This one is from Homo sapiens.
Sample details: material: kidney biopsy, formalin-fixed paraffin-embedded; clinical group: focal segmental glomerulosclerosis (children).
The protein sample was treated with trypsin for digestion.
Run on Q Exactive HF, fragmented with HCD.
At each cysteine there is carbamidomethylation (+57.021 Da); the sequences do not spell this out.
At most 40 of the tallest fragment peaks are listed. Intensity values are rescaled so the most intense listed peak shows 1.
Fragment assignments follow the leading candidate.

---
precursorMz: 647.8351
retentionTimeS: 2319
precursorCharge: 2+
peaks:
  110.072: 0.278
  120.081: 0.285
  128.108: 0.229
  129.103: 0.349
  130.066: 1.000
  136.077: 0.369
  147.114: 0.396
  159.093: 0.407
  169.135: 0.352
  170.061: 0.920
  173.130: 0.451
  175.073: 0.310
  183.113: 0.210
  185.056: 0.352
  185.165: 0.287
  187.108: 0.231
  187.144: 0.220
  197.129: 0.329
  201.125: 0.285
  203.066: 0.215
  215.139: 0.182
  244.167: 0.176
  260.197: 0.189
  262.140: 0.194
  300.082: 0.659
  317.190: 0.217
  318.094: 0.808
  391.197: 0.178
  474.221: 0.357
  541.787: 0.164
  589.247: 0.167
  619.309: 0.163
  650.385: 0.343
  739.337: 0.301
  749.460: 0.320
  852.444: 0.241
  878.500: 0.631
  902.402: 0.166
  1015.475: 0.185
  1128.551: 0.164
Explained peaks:
129.103 → y1-H2O
136.077 → immonium Y
147.114 → y1
175.073 → a2
185.056 → b2-H2O
203.066 → b2
260.197 → y2
300.082 → b3-H2O
317.190 → y5-NH3^2+
318.094 → b3
391.197 → YNI internal
650.385 → y5
749.460 → y6
878.500 → y7
Match: DSDVEVYNIIK
Conf.: near certain
Next best: -
Formula: C57H91N13O21 | Calculated monoisotopic mass: 1293.6452 Da | Matched intensity: 40% | Cleavages seen: 7 of 10 | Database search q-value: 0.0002 | From protein: Serine hydroxymethyltransferase, cytosolic (SHMT1, P34896)